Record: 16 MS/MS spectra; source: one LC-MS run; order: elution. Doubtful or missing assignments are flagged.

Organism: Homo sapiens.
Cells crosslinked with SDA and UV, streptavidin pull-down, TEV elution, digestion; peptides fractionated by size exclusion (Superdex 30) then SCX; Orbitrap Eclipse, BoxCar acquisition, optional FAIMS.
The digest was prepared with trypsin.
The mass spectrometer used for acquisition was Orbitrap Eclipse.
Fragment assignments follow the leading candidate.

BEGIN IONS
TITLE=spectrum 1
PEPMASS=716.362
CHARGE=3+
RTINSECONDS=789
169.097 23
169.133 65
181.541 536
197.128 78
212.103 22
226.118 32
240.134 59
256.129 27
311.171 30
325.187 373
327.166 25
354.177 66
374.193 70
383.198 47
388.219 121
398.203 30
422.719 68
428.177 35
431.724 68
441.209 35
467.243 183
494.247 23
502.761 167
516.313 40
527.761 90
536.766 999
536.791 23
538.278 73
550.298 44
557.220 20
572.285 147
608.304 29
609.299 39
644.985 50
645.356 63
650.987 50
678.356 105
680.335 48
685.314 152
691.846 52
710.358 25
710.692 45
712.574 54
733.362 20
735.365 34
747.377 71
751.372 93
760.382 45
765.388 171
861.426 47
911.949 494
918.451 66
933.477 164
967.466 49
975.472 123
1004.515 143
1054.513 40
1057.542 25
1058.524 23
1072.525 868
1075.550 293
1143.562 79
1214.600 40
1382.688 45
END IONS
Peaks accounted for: 388.219 y4 | 516.313 y5 +K | 645.356 y6 +E | 760.382 y7 +D | 861.426 y8 +T | 918.451 y9 +G | 975.472 y10 +G | 1072.525 y11 +P | 536.766 y11(2+) | 1143.562 y12 +A | 572.285 y12(2+) | 1214.600 y13 +A | 1382.688 y15 +PA | 691.846 y15(2+) | 735.365 y16(2+) +S | 911.949 y19(2+) +PQQ | 608.304 y19(3+) | 650.987 y20(3+) +Q | 197.128 b2 +PV | 325.187 b3 +Q | 550.298 b5 +PQ | 678.356 b6 +Q | 765.388 b7 +S | 933.477 b9 +PA | 1004.515 b10 +A | 1075.550 b11 +A | 1054.513 y11-H2O | 527.761 y11-H2O(2+) | 967.466 y20-NH3(2+) | 747.377 b7-H2O | 1057.542 b11-H2O | 1058.524 b11-NH3 | 169.133 a2 | 710.358 prec-H2O(3+) | 710.692 prec-NH3(3+) | 169.097 internal-PA | 212.103 internal-PGG | 226.118 internal-QP | 240.134 internal-PAA | 256.129 internal-SPA | 311.171 internal-PAAA | 327.166 internal-SPAA | 354.177 internal-QPQ | 428.177 internal-PGGTD | 441.209 internal-PQQS | 557.220 internal-PGGTDE | 609.299 internal-PQQSPA
Suggested sequence: PVQPQQSPAAAPGGTDEKPSGK
Probability correct: 99%
Also possible: none found

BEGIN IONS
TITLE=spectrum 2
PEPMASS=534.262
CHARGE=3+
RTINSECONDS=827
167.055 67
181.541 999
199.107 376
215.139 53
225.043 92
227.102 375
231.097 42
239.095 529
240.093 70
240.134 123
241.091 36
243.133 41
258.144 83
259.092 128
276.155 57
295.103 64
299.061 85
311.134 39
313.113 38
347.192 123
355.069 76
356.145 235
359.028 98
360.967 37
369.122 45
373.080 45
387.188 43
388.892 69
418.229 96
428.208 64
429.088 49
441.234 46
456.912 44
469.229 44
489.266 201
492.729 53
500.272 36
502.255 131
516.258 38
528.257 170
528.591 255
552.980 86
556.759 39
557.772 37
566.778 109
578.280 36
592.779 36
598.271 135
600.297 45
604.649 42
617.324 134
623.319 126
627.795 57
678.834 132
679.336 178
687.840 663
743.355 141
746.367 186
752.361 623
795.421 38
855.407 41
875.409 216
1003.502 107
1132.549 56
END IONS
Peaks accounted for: 276.155 y2 +EK | 347.192 y3 +A | 418.229 y4 +A | 489.266 y5 +A | 617.324 y6 +Q | 746.367 y7 +E | 875.409 y8 +E | 1003.502 y9 +K | 502.255 y9(2+) | 1132.549 y10 +E | 566.778 y10(2+) | 623.319 y11(2+) +I | 687.840 y12(2+) +E | 752.361 y13(2+) +E | 227.102 b2 +PE | 356.145 b3 +E | 469.229 b4 +I | 598.271 b5 +E | 855.407 b7 +KE | 428.208 b7(2+) | 492.729 b8(2+) +E | 556.759 b9(2+) +Q | 627.795 b11(2+) +AA | 258.144 y2-H2O | 600.297 y6-NH3 | 557.772 y10-H2O(2+) | 678.834 y12-H2O(2+) | 743.355 y13-H2O(2+) | 199.107 a2 | 441.234 a4 | 528.257 prec-H2O(3+) | 528.591 prec-NH3(3+) | 215.139 internal-EI-CO | 231.097 internal-EE-CO | 243.133 internal-EI | 259.092 internal-EE | 387.188 internal-EKE | 500.272 internal-EIEK | 679.336 y12-H2O(2+) M+1
Suggested sequence: PEEIEKEEQAAAEK
Probability correct: 99%
Also possible: none found

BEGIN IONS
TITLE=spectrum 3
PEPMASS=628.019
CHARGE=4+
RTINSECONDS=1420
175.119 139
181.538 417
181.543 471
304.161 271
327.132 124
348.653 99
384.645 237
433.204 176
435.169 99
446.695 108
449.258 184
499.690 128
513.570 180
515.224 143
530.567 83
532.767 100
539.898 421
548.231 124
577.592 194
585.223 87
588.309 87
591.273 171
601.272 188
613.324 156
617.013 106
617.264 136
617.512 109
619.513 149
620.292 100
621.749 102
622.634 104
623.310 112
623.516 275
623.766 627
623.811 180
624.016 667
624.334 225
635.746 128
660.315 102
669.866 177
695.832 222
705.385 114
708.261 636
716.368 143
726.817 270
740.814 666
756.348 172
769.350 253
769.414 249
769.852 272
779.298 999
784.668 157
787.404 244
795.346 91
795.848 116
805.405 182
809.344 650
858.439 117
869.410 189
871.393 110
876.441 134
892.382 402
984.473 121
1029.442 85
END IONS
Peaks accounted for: 175.119 y1 +R | 304.161 y2 +E | 433.204 y3 +E | 548.231 y4 +D | 708.261 y5 +C(+57.02) | 779.298 y6 +A | 892.382 y7 +L | 446.695 y7(2+) | 1029.442 y8 +H | 515.224 y8(2+) | 620.292 y10(2+) +PL | 756.348 y13(2+) +GNT | 871.393 y15(2+) +TE | 809.344 b15(2+) | 623.516 prec-H2O(4+) | 623.766 prec-NH3(4+) | 624.016 prec-NH3(4+) M+1
Suggested sequence: ASTNIQDTEGNTPLHLAC(+57.02)DEER + a calcium ion in place of two protons (+37.947 Da) (site open)
Probability correct: 90%
Also possible: none found

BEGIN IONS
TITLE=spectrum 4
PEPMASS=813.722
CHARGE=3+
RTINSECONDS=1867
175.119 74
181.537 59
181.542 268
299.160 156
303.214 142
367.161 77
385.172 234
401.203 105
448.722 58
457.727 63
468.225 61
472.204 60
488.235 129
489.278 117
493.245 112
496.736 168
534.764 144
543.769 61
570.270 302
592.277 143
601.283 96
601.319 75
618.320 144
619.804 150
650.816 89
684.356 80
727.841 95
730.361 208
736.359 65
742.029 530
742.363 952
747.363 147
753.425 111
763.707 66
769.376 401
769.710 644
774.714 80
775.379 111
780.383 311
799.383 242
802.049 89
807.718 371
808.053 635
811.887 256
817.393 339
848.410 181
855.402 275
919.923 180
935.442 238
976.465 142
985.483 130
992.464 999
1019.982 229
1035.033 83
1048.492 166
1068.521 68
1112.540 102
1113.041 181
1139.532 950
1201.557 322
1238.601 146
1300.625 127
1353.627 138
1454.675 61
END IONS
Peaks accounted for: none
Suggested sequence: none found

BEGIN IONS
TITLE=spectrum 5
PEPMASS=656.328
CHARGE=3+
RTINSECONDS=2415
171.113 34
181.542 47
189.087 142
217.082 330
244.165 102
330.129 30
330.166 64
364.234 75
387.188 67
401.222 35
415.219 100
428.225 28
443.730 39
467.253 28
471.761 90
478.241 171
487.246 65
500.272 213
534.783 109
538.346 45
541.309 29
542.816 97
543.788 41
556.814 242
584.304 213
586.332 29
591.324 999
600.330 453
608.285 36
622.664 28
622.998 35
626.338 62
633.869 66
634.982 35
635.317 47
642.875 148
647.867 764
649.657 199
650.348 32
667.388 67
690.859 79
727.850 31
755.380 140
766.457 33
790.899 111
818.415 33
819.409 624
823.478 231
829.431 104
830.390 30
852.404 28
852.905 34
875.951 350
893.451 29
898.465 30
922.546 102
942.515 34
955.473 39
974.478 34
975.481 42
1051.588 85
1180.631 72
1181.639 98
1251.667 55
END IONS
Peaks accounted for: 538.346 y4 | 667.388 y5 +E | 766.457 y6 +V | 823.478 y7 +G | 922.546 y8 +V | 1051.588 y9 +E | 1180.631 y10 +E | 1251.667 y11 +A | 626.338 y11(2+) | 690.859 y12(2+) +E | 755.380 y13(2+) +E | 790.899 y14(2+) +A | 819.409 y15(2+) +G | 875.951 y16(2+) +I | 584.304 y16(3+) | 217.082 b2 +SE | 330.166 b3 +I | 387.188 b4 +G | 189.087 a2 | 330.129 internal-AEE | 364.234 internal-HLL | 1181.639 y10 M+1
Suggested sequence: SEIGAEEAEEVGVEHLLR
Probability correct: 99%
Also possible: none found

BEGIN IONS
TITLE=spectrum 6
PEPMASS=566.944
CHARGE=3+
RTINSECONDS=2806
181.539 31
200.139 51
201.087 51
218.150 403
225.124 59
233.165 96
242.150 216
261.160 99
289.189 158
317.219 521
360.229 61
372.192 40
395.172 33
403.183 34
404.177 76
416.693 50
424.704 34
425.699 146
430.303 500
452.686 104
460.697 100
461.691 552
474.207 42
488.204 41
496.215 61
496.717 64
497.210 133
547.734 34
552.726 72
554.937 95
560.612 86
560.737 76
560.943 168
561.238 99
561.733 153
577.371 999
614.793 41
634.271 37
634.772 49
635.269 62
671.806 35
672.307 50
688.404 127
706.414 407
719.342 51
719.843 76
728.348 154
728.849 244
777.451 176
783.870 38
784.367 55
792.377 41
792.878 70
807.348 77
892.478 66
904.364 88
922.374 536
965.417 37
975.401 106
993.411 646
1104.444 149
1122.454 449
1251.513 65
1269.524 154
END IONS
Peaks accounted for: 218.150 y2 +AK | 317.219 y3 +V | 430.303 y4 +I | 577.371 y5 +F | 289.189 y5(2+) | 706.414 y6 +E | 777.451 y7 +A | 892.478 y8 +D | 242.150 b2 +LQ | 807.348 b7 | 922.374 b8 +D | 993.411 b9 +A | 1122.454 b10 +E | 1269.524 b11 +F | 200.139 y2-H2O | 688.404 y6-H2O | 784.367 y14-H2O(2+) | 225.124 b2-NH3 | 904.364 b8-H2O | 975.401 b9-H2O | 1104.444 b10-H2O | 1251.513 b11-H2O | 965.417 a9 | 560.943 prec-H2O(3+) | 201.087 internal-AE | 233.165 internal-FI-CO | 261.160 internal-FI | 360.229 internal-FIV
Suggested sequence: LQLDSPEDAEFIVAK with an aluminium ion in place of three protons (+23.958 Da); the site is not settled
Probability correct: 90%
Also possible: none found

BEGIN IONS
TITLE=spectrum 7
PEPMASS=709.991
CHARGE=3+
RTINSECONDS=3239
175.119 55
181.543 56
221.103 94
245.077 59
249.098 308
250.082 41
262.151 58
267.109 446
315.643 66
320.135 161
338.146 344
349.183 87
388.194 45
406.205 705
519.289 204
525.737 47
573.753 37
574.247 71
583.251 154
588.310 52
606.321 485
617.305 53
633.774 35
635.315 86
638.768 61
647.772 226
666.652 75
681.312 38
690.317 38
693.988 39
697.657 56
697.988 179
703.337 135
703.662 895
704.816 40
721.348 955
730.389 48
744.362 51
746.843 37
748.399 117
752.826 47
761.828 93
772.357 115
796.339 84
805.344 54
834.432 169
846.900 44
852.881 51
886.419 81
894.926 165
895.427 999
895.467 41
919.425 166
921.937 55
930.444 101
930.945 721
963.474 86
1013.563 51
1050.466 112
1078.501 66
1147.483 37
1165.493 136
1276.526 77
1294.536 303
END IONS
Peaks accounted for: none
Suggested sequence: unidentified

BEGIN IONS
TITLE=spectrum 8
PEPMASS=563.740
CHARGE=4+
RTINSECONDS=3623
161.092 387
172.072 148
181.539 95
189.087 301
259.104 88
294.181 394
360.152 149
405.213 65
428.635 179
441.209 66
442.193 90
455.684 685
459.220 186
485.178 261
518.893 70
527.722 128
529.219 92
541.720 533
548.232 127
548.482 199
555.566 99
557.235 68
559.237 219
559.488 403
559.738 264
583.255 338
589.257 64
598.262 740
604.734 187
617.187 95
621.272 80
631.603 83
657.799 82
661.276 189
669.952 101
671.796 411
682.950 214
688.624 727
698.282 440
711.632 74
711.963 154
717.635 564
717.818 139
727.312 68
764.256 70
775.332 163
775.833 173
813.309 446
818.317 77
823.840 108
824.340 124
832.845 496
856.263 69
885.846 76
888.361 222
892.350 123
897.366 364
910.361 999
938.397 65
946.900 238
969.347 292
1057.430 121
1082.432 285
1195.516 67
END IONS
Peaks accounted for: 294.181 y2 +FK | 583.255 y4 +C(+57.02)E | 698.282 y5 +D | 813.309 y6 +D | 910.361 y7 +P | 455.684 y7(2+) | 1057.430 y8 +F | 529.219 y8(2+) | 775.332 y12(2+) | 832.845 y13(2+) +D | 897.366 y14(2+) +E | 946.900 y15(2+) +V | 189.087 b2 +TS | 360.152 b4 +GN | 459.220 b5 +V | 856.263 b8 +EDD(+37.95) | 969.347 b9 +L | 1082.432 b10 +I | 1195.516 b11 +I | 405.213 y3-H2O | 892.350 y7-H2O | 823.840 y13-H2O(2+) | 824.340 y13-NH3(2+) | 888.361 y14-H2O(2+) | 441.209 b5-H2O | 442.193 b5-NH3 | 161.092 a2 | 559.237 prec-H2O(4+) | 559.488 prec-NH3(4+) | 172.072 internal-GN | 259.104 internal-SGN | 617.187 internal-PDDC(+57.02)E | 764.256 internal-PDDC(+57.02)EF | 559.738 prec-NH3(4+) M+1 | 775.833 y12(2+) M+1
Suggested sequence: TSGNVEDDLIIFPDDC(+57.02)EFK and a calcium ion in place of two protons (+37.947 Da), position not fixed by the fragments
Probability correct: 90%
Also possible: none found

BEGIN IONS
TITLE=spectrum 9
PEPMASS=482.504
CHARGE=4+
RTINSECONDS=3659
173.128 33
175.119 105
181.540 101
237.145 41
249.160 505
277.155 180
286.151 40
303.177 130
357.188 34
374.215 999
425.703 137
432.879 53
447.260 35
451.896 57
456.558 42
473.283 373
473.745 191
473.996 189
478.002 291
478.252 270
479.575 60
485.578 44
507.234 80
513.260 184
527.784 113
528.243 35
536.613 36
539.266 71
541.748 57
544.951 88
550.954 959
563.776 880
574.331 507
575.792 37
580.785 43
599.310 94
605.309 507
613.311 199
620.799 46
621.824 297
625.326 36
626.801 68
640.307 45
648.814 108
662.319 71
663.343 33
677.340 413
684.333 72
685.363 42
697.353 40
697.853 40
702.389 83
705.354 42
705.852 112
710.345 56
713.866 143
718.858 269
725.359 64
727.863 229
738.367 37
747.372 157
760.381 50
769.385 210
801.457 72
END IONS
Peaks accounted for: 175.119 y1 +R | 303.177 y2 +Q | 374.215 y3 +A | 473.283 y4 +V | 237.145 y4(2+) | 574.331 y5 +T | 702.389 y6 +Q | 801.457 y7 +V | 528.243 y9(2+) +TD(+37.95) | 648.814 y12(2+) +GLA | 684.333 y13(2+) +A | 769.385 y15(2+) +GL | 277.155 b2 +LY | 447.260 b4 +IG | 286.151 y2-NH3 | 357.188 y3-NH3 | 685.363 y6-NH3 | 640.307 y12-NH3(2+) | 760.381 y15-H2O(2+) | 249.160 a2 | 478.002 prec-H2O(4+) | 478.252 prec-NH3(4+)
Suggested sequence: LYIGLAGLATDVQTVAQR plus a calcium ion in place of two protons (+37.947 Da), site not determined
Probability correct: 90%
Also possible: none found

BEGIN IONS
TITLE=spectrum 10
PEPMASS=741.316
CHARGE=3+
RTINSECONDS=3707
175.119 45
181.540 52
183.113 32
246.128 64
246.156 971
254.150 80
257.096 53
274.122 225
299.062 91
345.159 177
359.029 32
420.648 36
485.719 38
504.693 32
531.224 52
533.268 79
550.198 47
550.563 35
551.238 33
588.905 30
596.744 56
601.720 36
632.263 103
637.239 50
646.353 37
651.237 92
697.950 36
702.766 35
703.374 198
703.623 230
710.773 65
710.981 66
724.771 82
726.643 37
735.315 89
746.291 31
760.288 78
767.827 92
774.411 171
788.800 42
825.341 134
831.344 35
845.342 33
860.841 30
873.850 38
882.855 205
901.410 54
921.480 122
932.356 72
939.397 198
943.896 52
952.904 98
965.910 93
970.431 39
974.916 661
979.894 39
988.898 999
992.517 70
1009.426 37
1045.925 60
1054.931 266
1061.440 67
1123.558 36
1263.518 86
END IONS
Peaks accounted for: none
Suggested sequence: unassigned

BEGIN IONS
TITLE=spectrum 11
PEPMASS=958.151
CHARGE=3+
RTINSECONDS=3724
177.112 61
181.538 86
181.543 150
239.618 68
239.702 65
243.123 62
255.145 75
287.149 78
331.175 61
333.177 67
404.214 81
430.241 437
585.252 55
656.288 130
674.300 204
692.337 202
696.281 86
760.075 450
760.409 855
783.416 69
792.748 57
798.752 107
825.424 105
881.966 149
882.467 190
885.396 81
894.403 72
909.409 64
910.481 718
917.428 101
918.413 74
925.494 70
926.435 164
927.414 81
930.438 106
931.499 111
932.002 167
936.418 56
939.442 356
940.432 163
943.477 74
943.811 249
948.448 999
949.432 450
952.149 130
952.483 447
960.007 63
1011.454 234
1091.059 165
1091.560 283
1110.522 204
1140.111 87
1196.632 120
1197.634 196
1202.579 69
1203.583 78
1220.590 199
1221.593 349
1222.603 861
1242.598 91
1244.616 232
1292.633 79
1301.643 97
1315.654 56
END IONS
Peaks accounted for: 430.241 y4 | 692.337 y6 +FD | 1011.454 y9 +GFD | 1110.522 y10 +V | 825.424 b15(2+) | 881.966 b16(2+) +I | 931.499 b17(2+) +V | 960.007 b18(2+) +G | 1091.059 b20(2+) +FD | 255.145 y2-NH3 | 936.418 y8-H2O | 1292.633 b24-NH3(2+) | 952.149 prec-H2O(3+) | 952.483 prec-NH3(3+) | 882.467 b16(2+) M+1 | 932.002 b17(2+) M+1 | 1091.560 b20(2+) M+1
Suggested sequence: YTQSN(+0.98)GRRPFGISALIVGFDFDGTPR
Probability correct: 35%
Also possible: YTQ(+0.98)SNGRRPFGISALIVGFDFDGTPR, probability 20%

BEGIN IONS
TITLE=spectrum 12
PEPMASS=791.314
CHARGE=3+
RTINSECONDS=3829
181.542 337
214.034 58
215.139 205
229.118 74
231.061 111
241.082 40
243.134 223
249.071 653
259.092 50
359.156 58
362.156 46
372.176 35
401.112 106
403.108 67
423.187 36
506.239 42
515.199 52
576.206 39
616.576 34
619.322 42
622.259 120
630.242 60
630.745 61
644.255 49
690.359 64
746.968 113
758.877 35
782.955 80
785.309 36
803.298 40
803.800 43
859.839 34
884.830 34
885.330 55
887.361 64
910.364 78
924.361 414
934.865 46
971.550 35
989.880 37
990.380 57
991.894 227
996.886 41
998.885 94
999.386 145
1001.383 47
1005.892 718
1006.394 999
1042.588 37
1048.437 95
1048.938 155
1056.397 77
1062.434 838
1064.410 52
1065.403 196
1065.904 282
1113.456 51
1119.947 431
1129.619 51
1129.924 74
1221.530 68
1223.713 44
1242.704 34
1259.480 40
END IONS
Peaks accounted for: 249.071 y2 +DD | 362.156 y3 +I | 1259.480 y10 | 243.134 b2 +IE | 372.176 b3 +E | 887.361 b7 | 1113.456 b9 +PE | 231.061 y2-H2O | 215.139 a2 | 785.309 prec-H2O(3+)
Suggested sequence: IEEEEQEPEPPEPFEYIDD plus a calcium ion in place of two protons (+37.947 Da), site not determined
Probability correct: 40%
Also possible: none found

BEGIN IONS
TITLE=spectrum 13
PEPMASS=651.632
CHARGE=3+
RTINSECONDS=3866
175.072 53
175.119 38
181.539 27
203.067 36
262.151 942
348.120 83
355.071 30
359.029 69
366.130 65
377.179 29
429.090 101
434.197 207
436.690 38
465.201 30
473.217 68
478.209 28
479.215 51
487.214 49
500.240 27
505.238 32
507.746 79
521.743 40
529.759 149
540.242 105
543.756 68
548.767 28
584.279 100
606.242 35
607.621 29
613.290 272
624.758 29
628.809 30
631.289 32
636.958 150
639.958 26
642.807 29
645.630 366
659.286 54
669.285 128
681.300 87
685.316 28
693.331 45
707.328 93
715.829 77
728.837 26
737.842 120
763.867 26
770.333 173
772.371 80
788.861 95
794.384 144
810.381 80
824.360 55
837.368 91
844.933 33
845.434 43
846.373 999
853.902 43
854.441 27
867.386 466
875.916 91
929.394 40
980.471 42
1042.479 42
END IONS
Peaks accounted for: 175.119 y1 +R | 262.151 y2 +S | 377.179 y3 +D | 540.242 y4 +Y | 669.285 y5 +E | 770.333 y6 +T | 867.386 y7 +P | 434.197 y7(2+) | 980.471 y8 +L | 624.758 y10(2+) +E(+37.95)T | 681.300 y11(2+) +L | 737.842 y12(2+) +I | 794.384 y13(2+) +L | 875.916 y14(2+) +Y | 584.279 y14(3+) | 613.290 y15(3+) +S | 203.067 b2 +DS | 366.130 b3 +Y | 479.215 b4 +L | 728.837 y12-H2O(2+) | 348.120 b3-H2O | 175.072 a2 | 645.630 prec-H2O(3+) | 606.242 internal-PTEYD
Suggested sequence: DSYLILETLPTEYDSR and a calcium ion in place of two protons (+37.947 Da), position not fixed by the fragments
Probability correct: 90%
Also possible: none found

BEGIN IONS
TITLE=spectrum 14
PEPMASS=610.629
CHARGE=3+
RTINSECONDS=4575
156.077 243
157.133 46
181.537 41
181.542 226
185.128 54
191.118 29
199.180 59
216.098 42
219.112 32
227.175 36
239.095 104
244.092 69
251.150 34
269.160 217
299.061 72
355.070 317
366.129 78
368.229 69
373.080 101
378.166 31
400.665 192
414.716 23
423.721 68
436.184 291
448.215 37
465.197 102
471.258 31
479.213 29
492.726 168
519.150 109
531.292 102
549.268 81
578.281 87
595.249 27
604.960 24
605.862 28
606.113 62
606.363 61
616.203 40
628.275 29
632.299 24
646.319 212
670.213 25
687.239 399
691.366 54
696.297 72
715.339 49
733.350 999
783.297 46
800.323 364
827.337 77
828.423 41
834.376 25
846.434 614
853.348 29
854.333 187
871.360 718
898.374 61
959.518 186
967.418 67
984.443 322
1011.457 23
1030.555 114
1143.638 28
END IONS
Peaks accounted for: 156.077 y1 +H | 269.160 y2 +L | 368.229 y3 +V | 531.292 y4 +Y | 646.319 y5 +D | 733.350 y6 +S | 846.434 y7 +L | 423.721 y7(2+) | 959.518 y8 +L | 1030.555 y9 +A | 1143.638 y10 +L | 244.092 b2 +NE | 519.150 b4 +C(+57.02)D | 616.203 b5 +P | 687.239 b6 +A | 800.323 b7 +L | 871.360 b8 +A | 984.443 b9 +L | 251.150 y2-H2O | 715.339 y6-H2O | 828.423 y7-H2O | 414.716 y7-H2O(2+) | 471.258 y8-H2O(2+) | 670.213 b6-NH3 | 783.297 b7-NH3 | 853.348 b8-H2O | 854.333 b8-NH3 | 967.418 b9-NH3 | 216.098 a2 | 157.133 internal-AL-CO | 185.128 internal-AL | 199.180 internal-LL-CO | 227.175 internal-LL | 366.129 internal-SDY | 378.166 internal-DYV | 465.197 internal-SDYV | 479.213 internal-LSDY
Suggested sequence: NEC(+57.02)DPALALLSDYVLH
Probability correct: 99%
Also possible: none found

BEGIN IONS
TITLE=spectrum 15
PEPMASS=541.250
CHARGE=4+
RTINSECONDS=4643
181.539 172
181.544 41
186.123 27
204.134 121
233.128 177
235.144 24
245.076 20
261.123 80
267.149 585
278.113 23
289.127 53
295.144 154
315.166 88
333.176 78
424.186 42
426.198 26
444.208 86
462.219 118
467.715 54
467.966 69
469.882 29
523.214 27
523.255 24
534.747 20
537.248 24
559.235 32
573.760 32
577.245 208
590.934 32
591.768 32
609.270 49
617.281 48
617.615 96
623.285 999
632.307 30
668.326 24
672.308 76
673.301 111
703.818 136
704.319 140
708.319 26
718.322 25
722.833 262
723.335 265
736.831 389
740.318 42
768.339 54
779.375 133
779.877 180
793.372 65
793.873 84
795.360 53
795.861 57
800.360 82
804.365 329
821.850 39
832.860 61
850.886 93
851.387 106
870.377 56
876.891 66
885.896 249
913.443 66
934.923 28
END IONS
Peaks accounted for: none
Suggested sequence: unidentified

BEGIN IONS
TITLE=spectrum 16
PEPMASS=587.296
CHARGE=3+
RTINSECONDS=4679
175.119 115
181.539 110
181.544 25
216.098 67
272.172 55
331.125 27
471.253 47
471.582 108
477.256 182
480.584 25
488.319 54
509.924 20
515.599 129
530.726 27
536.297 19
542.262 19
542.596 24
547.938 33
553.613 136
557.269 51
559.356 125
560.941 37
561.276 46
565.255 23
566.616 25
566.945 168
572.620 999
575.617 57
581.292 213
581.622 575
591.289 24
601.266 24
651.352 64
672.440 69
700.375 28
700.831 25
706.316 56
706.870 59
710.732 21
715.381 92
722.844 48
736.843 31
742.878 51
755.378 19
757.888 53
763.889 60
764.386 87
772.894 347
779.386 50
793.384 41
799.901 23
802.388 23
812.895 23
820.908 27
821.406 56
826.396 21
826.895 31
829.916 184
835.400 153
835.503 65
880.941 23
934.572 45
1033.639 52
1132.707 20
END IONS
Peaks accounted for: none
Suggested sequence: unidentified